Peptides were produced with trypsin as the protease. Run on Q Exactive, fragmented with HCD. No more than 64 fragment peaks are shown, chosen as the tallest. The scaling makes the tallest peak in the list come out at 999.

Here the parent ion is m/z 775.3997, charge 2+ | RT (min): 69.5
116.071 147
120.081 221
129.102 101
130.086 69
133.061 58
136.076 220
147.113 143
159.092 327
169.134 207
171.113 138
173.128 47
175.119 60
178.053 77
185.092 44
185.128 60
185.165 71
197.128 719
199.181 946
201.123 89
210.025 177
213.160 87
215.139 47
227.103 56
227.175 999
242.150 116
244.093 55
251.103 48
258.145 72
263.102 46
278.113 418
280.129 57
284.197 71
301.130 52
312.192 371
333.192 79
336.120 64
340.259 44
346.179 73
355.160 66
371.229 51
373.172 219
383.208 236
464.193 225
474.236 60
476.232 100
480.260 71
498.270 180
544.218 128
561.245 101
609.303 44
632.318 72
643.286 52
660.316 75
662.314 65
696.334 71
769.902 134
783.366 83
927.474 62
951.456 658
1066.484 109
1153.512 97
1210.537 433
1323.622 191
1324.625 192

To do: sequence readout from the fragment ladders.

Precursor at m/z 775.3997 and 2+, hence neutral mass 1548.785 Da.

y series, C-terminal residue first, counted from water plus a proton (19.018):
y1 147.113: +128.095 = K
y2 333.192: +186.079 = W
y3 480.260: +147.068 = F
y4 609.303: +129.043 = E
y5 696.334: +87.031 = S
y6 783.366: +87.032 = S
y8 951.456: +168.090 = a gap (could be A + P, in either order)
y9 1066.484: +115.028 = D
y10 1153.512: +87.028 = S
y11 1210.537: +57.025 = G
y12 1323.622: +113.085 = L/I
MH+ minus the last y ion: 226.17 = maybe L/I + L/I

b ladder, read from the N-terminal end, beginning with a proton (1.007):
b2 227.175: +226.168 = maybe L/I + L/I
b3 340.259: +113.084 = L/I

What the steps support is (226.168 Da)LGSD(168.090 Da)SSEFWK; they leave the rest open. I and L are not distinguished.

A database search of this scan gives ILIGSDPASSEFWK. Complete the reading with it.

Gap 226.168 -> IL (226.168)
Gap 168.090 -> PA (168.090)
Total: 1548.782 Da calculated, 1548.785 Da from the precursor.

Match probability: 0.99
Peak identities:
  147.113 y1 +K
  333.192 y2 +W
  480.260 y3 +F
  609.303 y4 +E
  696.334 y5 +S
  783.366 y6 +S
  951.456 y8 +PA
  476.232 y8(2+)
  1066.484 y9 +D
  1153.512 y10 +S
  1210.537 y11 +G
  1323.622 y12 +I
  662.314 y12(2+)
  227.175 b2 +IL
  340.259 b3 +I
  129.102 y1-H2O
  130.086 y1-NH3
  199.181 a2
  171.113 IG internal
  258.145 IGS internal
  284.197 LIG internal
  371.229 LIGS internal
  373.172 IGSD internal
  120.081 imm F
  159.092 imm W
  1324.625 y12 iso1